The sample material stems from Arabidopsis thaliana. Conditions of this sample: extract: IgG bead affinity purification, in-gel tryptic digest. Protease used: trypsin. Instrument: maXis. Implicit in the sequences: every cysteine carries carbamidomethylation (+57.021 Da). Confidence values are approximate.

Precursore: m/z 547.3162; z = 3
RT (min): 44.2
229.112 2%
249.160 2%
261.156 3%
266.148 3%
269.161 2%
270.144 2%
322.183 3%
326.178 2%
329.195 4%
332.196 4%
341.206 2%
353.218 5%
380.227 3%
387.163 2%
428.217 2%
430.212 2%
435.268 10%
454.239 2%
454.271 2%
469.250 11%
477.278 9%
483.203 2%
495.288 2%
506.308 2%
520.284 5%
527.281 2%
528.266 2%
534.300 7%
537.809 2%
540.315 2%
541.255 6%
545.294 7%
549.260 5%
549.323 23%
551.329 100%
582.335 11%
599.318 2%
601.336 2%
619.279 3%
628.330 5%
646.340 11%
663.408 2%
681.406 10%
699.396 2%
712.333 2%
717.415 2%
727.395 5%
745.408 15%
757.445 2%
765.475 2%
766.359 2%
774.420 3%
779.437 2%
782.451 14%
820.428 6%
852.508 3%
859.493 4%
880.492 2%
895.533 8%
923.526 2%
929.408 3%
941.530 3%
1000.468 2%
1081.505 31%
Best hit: KSSLETVLTVLHAGGK
Est. probability: 0.99
Elemental formula: C72H126N20O23 | Calculated mass: 1638.9305 Da | Precursor error: -2.3 ppm | Cleavages seen: 9 of 15 | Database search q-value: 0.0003 | Residues the ladder does not order: K1-E5, G14-K16
Ions assigned: y3 261.156; y4 332.196; y5 469.250; y6 582.335; y7 681.406; y7^2+ 341.206; y8 782.451; y9 895.533; b5 545.294; b6 646.340; b7 745.408; b5-H2O 527.281; b5-NH3 528.266; b6-H2O 628.330; b7-H2O 727.395; b9-H2O 941.530; a7 717.415